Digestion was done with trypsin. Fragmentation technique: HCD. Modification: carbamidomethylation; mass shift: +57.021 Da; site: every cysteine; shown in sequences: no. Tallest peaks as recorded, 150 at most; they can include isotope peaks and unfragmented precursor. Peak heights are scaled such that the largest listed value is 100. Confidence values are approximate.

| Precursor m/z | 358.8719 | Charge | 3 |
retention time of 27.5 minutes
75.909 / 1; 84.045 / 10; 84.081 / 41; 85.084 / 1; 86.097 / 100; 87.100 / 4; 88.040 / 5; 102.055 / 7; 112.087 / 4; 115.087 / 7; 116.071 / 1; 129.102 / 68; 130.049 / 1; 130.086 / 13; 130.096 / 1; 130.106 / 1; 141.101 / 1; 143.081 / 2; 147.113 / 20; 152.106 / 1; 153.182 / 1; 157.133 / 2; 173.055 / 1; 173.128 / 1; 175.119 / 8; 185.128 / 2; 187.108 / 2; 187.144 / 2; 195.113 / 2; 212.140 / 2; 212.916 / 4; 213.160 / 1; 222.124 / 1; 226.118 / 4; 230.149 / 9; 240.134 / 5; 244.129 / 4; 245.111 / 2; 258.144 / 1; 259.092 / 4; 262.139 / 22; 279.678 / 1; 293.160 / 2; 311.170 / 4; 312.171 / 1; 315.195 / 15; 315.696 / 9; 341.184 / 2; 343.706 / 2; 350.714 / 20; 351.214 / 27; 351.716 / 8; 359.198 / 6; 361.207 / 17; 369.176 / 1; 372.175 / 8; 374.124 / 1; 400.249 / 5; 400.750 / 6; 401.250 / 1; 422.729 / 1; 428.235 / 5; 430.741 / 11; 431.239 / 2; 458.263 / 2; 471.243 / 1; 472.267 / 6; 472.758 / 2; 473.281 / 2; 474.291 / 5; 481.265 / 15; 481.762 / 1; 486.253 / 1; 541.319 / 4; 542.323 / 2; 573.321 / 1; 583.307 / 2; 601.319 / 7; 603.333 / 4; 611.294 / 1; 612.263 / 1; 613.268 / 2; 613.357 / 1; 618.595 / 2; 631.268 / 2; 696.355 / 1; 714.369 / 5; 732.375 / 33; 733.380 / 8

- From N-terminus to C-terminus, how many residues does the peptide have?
  It contains 9 residues.

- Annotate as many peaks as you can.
  imm. L/I = 86.097, y1-H2O = 129.102, imm. K-NH3 = 84.081, y6 = 732.375, y2 = 262.139, y1 = 147.113, y3 = 361.207, y8^2 = 481.265, y1-NH3 = 130.086, y7^2 = 430.741, imm. E-H2O = 84.045, int. TK = 230.149, y6 M+1 = 733.380, int. EEI = 372.175, b5 = 601.319, imm. E = 102.055, imm. D = 88.040, y4 = 474.291, int. KE-H2O = 240.134, y6-H2O = 714.369, y5 = 603.333, int. EE = 259.092, imm. L/I M+1 = 87.100, y2-H2O = 244.129, a2 = 187.144, b5-H2O = 583.307, y7^2 M+1 = 431.239, int. TK-H2O = 212.140, y2-NH3 = 245.111, a5 = 573.321, int. EEIV = 471.243, imm. K-NH3 M+1 = 85.084, int. KE = 258.144, int. IV = 213.160

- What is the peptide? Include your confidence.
  LTKEEIVDK (99%)

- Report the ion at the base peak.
  The peak at m/z 86.097 belongs to imm. L/I, i.e. the immonium ion of leucine or isoleucine.

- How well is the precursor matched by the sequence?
  Calculated m/z 358.8729 implies an error of -2.8 ppm.